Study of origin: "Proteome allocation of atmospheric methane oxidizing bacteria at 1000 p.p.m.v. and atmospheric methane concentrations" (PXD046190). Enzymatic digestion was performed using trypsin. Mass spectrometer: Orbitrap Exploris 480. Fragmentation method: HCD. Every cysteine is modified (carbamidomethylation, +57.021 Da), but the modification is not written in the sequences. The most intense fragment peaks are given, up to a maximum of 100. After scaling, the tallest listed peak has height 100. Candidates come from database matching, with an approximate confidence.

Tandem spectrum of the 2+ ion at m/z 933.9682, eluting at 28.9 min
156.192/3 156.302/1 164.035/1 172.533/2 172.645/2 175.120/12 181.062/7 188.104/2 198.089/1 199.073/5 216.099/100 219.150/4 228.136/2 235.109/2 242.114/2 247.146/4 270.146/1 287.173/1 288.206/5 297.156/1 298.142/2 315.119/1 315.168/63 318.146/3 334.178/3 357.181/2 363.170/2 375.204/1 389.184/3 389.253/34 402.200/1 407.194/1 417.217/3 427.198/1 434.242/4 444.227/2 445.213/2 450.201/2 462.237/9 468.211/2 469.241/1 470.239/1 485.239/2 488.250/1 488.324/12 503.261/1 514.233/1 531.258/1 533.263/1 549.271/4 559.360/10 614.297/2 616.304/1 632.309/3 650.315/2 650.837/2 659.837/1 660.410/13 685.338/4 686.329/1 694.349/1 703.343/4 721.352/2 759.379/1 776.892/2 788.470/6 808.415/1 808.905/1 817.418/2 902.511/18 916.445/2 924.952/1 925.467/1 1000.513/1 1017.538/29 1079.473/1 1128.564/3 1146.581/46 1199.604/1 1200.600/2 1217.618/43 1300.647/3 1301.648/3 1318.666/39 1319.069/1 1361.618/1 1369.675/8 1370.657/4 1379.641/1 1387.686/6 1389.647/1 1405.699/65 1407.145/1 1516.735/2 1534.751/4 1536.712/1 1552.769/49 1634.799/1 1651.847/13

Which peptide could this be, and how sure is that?
SQVFSTAEDNQTAVTIR
Confidence: 99%
Alternatives: none found

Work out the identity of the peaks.
216.099: b2, 1405.699: y13, 315.168: b3, 1552.769: y14, 1146.581: y10, 1217.618: y11, 1318.666: y12, 389.253: y3, 1017.538: y9, 902.511: y8, 1651.847: y15, 660.410: y6, 488.324: y4, 175.120: y1, 559.360: y5, 462.237: b4, 788.470: y7, 1387.686: y13-H2O, 288.206: y2, 199.073: b2-NH3, 434.242: a4, 549.271: b5, 219.150: int(VF-CO), 247.146: int(VF), 1534.751: y14-H2O, 334.178: int(VFS), 1301.648: y12-NH3, 1300.647: y12-H2O, 632.309: b6-H2O, 1128.564: y10-H2O, 298.142: b3-NH3, 721.352: b7, 1200.600: y11-NH3, 235.109: int(FS), 444.227: b4-H2O, 445.213: b4-NH3, 188.104: a2, 228.136: int(QV), 817.418: y15-H2O²⁺, 776.892: y14²⁺, 650.315: b6, 650.837: y12-H2O²⁺, 297.156: b3-H2O, 531.258: b5-H2O, 1000.513: y9-NH3, 198.089: b2-H2O, 1079.473: b10, 1634.799: y15-NH3, 375.204: int(QVF), 407.194: int(FSTA), 1199.604: y11-H2O, 694.349: y13-H2O²⁺, 287.173: a3, 659.837: y12²⁺

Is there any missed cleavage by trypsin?
No, none.

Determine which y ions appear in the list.
y1, y2, y3, y4, y5, y6, y7, y8, y9, y10, y11, y12, y13, y14 and y15.

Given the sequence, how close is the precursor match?
Theory gives m/z 933.9632; the error is then +5.3 ppm.